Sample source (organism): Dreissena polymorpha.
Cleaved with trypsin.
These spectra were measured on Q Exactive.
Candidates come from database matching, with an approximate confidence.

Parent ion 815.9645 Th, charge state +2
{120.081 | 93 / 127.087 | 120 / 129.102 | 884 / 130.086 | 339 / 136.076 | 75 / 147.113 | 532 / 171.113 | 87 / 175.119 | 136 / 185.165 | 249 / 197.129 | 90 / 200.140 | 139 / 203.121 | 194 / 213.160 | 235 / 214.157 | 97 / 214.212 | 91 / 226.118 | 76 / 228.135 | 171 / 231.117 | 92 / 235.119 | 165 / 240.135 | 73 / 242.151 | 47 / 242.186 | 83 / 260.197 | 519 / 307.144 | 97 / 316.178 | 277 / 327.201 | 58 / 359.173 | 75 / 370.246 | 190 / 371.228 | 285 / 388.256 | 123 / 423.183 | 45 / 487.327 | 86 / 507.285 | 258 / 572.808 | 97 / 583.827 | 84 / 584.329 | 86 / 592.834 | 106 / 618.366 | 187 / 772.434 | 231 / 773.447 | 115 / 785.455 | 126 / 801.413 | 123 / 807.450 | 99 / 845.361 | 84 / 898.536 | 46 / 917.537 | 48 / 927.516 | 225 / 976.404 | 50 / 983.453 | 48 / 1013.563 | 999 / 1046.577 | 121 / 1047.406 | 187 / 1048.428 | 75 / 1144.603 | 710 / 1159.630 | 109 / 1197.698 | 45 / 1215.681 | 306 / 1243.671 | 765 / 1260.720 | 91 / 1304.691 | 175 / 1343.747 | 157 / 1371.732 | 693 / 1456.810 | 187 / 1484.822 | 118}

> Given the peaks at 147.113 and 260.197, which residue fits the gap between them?
Delta = 113.084; match: leucine or isoleucine (L/I) (residue mass 113.084).

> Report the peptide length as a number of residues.
It contains 14 residues.

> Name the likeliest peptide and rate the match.
VIVTRSEIDMVQIK [secure]

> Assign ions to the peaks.
129.10 [y1-H2O]; 130.09 [y1-NH3]; 147.11 [y1]; 185.17 [a2]; 200.14 [internal-VQ-CO]; 203.12 [internal-MV-CO]; 213.16 [b2]; 214.16 [internal-QI-CO]; 228.14 [internal-VQ]; 231.12 [internal-MV]; 242.15 [internal-QI]; 242.19 [y2-H2O]; 260.20 [y2]; 359.17 [internal-MVQ]; 370.25 [y3-H2O]; 371.23 [y3-NH3]; 388.26 [y3]; 487.33 [y4]; 507.29 [b9++]; 572.81 [b10++]; 618.37 [y5]; 785.46 [b7]; 807.45 [precursor-NH3++]; 898.54 [b8]; 1013.56 [b9]; 1144.60 [b10]; 1215.68 [a11]; 1243.67 [b11]; 1371.73 [b12]; 1484.82 [b13]